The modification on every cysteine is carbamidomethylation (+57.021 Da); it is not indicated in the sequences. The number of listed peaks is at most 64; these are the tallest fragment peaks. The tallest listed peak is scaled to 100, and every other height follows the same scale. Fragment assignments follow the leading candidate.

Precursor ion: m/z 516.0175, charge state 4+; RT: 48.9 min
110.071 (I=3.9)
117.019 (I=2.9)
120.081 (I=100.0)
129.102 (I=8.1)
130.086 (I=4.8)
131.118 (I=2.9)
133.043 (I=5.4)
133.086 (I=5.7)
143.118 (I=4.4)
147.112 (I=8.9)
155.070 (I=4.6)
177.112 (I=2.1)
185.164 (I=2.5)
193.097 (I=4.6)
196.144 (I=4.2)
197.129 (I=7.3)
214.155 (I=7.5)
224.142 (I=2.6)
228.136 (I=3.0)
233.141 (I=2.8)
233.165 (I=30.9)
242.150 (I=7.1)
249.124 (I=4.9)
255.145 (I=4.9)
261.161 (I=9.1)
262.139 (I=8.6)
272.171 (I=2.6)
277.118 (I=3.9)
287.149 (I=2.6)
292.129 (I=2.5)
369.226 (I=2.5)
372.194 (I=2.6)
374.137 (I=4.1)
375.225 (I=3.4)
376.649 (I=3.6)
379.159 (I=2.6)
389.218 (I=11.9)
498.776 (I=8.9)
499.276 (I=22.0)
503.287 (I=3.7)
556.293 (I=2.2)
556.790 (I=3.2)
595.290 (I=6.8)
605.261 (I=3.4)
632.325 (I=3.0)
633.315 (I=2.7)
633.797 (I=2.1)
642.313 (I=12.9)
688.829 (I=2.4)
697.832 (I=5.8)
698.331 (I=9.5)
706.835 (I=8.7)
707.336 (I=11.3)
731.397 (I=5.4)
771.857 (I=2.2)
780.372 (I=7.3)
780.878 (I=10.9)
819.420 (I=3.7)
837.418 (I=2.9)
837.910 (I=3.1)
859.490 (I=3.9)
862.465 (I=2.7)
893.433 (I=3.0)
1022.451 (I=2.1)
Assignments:
- y1, 147.112
- y2, 262.139
- y3, 375.225
- y4, 503.287
- y5, 632.325
- y6, 731.397
- y7, 859.490
- y8(2+), 498.776
- y9(2+), 556.293
- y11(2+), 642.313
- y12(2+), 706.835
- y13(2+), 780.372
- b2, 261.161
- b3, 389.218
- y1-H2O, 129.102
- y1-NH3, 130.086
- y11-H2O(2+), 633.315
- y11-NH3(2+), 633.797
- y12-H2O(2+), 697.832
- y12-NH3(2+), 698.331
- y13-NH3(2+), 771.857
- b3-NH3, 372.194
- a2, 233.165
- internal LQ-CO, 214.155
- internal LQ, 242.150
- internal FE-CO, 249.124
- internal FE, 277.118
- imm H, 110.071
- imm F, 120.081
- y12(2+)+i, 707.336
- y13(2+)+i, 780.878
Rank 1: FLQLFEGDDHKVEQLDK [near certain, 99%]
Formula: C93H141N23O30
Theoretical neutral mass: 2060.0215 Da
Mass error: +9.4 ppm
Backbone bonds with an ion: 14 of 16
From protein: Adenylosuccinate lyase (ADSL, P30566)
Protein's organism: Homo sapiens

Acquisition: Sample from Homo sapiens. Enzyme: trypsin. Instrument: Q Exactive (fragmentation by HCD).